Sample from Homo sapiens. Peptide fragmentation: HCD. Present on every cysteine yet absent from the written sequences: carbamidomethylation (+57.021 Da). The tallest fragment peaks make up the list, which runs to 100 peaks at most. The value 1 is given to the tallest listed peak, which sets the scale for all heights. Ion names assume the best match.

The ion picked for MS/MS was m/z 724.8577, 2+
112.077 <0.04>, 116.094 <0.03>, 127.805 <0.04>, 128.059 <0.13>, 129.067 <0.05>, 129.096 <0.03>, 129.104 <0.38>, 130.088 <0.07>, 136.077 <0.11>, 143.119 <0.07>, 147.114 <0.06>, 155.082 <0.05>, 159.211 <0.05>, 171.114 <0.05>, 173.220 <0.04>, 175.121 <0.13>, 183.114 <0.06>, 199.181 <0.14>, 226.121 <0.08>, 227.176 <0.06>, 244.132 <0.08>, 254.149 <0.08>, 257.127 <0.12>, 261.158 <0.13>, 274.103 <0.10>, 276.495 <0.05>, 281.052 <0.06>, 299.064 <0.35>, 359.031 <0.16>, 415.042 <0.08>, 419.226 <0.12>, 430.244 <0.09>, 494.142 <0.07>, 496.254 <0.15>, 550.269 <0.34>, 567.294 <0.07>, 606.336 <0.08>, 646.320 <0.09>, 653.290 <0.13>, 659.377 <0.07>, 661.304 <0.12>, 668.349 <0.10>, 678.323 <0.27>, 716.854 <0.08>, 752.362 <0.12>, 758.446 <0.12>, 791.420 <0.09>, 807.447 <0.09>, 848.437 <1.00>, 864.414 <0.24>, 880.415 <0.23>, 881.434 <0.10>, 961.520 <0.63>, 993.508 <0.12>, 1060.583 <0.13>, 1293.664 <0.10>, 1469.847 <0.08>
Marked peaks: 129.104 = y1-H2O; 130.088 = y1-NH3; 143.119 = internal-IG-CO; 147.114 = y1; 171.114 = internal-IG; 244.132 = y2-NH3; 261.158 = y2; 419.226 = y4; 550.269 = y5; 661.304 = y6-NH3; 678.323 = y6; 791.420 = y7; 848.437 = y8; 881.434 = b8-H2O; 961.520 = y9; 1060.583 = y10
Candidate peptides:
1) [+43.0058]-GQCVIGLQMGTNK, secure
Mods: carbamylation on the N-terminus; Precursor mass error: +6.7 ppm; Bonds covered: 9 of 12; Protein: Calponin-2 (CNN2, Q99439); Residues: 162-174; Species: Homo sapiens; Precursor neutral mass: 1447.701 Da; Residues whose order the peaks leave open: G1-C3, G10-T11